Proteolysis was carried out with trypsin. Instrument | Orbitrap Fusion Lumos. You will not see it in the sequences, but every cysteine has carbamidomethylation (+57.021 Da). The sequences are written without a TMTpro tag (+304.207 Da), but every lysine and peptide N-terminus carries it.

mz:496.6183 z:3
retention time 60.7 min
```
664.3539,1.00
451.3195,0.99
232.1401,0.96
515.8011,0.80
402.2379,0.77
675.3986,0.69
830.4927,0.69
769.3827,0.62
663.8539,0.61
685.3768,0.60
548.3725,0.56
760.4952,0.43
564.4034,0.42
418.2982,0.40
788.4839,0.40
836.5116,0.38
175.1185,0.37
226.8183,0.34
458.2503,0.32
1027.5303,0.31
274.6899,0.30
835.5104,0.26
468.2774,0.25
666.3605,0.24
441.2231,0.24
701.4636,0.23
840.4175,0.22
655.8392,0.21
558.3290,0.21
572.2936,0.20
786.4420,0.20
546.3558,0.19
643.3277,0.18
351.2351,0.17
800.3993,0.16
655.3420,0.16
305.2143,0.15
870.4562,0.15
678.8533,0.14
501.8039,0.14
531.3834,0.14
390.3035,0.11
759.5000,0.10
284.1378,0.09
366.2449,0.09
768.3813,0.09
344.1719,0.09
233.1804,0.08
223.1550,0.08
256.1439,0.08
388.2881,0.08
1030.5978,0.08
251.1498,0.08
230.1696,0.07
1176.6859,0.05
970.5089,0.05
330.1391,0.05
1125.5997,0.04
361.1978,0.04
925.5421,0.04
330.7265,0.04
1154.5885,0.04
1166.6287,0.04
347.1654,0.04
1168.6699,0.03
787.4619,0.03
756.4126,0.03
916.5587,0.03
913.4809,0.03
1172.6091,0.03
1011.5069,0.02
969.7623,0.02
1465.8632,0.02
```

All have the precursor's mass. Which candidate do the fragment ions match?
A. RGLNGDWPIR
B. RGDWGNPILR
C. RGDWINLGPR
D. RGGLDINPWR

D, that is, RGGLDINPWR. Matched b and y fragment ions: 3 for A, 3 for B, 3 for C and 13 for D.

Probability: 0.99
Peak assignments: 175.1185 (y1), 361.1978 (y2), 458.2503 (y3), 572.2936 (y4), 685.3768 (y5), 800.3993 (y6), 913.4809 (y7), 970.5089 (y8), 1027.5303 (y9), 402.2379 (b5^2), 916.5587 (b6), 1030.5978 (b7), 515.8011 (b7^2), 344.1719 (y2-NH3), 441.2231 (y3-NH3), 558.3290 (b3-NH3), 786.4420 (b5-NH3), 305.2143 (cleaved tag)
Probable second peptide in the scan: IQEIHIK, 3+, precursor 496.98. Ions: 451.3195 (y1), 546.3558 (b2), 564.4034 (y2), 675.3986 (b3), 701.4636 (y3), 788.4839 (b4), 925.5421 (b5)